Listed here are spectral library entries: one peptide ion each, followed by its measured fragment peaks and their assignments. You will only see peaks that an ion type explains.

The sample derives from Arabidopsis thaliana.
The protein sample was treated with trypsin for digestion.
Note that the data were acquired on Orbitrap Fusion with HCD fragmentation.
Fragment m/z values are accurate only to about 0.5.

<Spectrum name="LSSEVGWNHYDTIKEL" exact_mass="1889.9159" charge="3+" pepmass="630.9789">
<masses>1390.61 1389.57 1375.64 1132.50 1115.56 1018.64 889.77 881.63 880.45 845.85 802.82 737.83 718.44 688.27 659.80 603.40 399.25 390.23 389.26 270.18 201.06</masses>
<heights>213 228 291 241 202 211 932 313 230 483 251 624 193 846 189 205 180 173 888 269 999</heights>
<ion>"b12 M+1" "b12" "y11" "y9" "y9-NH3" "y8" "y15^2" "y7" "b15^2 or y15-H2O^2" "y14^2" "y13^2" "y12^2" "y6" "y11^2" "y10^2" "y5" "b4-H2O" "y3 M+1" "y3" "b3-H2O" "b2"</ion>
</Spectrum>
Confidence: high

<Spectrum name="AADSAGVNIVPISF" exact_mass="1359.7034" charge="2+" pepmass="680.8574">
<masses>880.49 799.39 782.38 686.42 657.39 572.37 562.31 554.35 473.17 464.25 463.32 455.20 327.18 258.12 253.07 230.07</masses>
<heights>172 508 358 263 245 206 183 196 312 360 896 198 265 196 999 184</heights>
<ion>"b10-H2O" "b9" "b9-NH3" "b8" "y6-H2O" "b7" "y5" "b7-H2O" "b6" "y4 M+1" "y4" "b6-H2O" "b4-H2O" "b3" "y2" "a3"</ion>
</Spectrum>
Confidence: high